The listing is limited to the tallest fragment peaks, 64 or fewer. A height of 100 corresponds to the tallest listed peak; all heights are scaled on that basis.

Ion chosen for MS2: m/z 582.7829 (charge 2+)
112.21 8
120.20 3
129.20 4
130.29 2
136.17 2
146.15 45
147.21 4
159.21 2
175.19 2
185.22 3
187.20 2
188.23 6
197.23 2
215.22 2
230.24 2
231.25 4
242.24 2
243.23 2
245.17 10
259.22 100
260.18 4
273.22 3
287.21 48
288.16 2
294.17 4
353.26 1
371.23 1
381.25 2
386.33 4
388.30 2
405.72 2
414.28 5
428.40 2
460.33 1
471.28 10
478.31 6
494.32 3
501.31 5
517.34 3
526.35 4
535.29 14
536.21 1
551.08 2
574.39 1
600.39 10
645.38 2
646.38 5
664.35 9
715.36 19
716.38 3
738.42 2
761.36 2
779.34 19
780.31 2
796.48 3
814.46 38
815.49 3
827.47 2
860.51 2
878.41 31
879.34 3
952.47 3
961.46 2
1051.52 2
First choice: unassigned
Measured neutral mass: 1163.551 Da

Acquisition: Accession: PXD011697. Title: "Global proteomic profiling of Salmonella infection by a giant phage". Sampled organism(s): Salmonella phage SPN3US. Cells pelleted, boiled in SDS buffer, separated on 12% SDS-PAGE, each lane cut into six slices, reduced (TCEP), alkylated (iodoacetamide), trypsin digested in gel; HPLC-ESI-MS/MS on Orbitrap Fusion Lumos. Sample conditions: material: cells; medium: M9CA medium with glucose. Proteolytic enzyme: trypsin. Data acquired on Orbitrap Fusion Lumos. Fragment m/z values are accurate only to about 0.5.